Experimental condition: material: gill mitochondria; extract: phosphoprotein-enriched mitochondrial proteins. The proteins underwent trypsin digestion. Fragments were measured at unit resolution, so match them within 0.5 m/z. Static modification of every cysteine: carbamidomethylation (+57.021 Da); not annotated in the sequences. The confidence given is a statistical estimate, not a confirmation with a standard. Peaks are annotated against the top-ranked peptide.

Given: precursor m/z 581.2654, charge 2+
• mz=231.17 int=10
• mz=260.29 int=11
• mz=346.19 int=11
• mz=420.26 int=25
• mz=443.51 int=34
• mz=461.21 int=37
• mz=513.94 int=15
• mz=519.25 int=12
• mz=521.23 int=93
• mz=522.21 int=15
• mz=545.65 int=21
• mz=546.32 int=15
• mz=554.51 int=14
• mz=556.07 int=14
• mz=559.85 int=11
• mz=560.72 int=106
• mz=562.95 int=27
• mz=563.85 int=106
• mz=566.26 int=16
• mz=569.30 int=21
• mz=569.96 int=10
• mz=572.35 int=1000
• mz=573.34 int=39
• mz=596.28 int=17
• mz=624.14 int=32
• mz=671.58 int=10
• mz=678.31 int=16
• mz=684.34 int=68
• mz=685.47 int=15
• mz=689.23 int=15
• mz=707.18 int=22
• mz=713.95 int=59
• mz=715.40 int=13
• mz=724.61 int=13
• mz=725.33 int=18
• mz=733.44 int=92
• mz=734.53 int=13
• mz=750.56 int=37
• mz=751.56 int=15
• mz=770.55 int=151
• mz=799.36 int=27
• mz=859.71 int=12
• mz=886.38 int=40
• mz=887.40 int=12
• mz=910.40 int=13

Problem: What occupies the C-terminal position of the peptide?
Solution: K, lysine.

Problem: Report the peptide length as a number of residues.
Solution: 9 residues long.

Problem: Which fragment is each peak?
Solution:
m/z 420.26: y3 +CLK
m/z 521.23: y4 +T
m/z 684.34: y5 +Y
m/z 799.36: y6 +D
m/z 886.38: y7 +S
m/z 461.21: b4-NH3
m/z 624.14: b5-NH3
m/z 572.35: prec-H2O 2+
m/z 522.21: y4 13C
m/z 685.47: y5 13C
m/z 887.40: y7 13C

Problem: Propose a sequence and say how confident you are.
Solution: QFSDYTCLK
Confidence in the match: near certain, 99%

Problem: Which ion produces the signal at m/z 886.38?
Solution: Identity of m/z 886.38: y7 - the last 7 residues (SDYTCLK), charge 1+.

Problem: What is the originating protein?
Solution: Metalloendopeptidase (CGI_10025876, K1QWK6), residues 1275 to 1283; the same sequence is also encoded elsewhere (other genes: 4).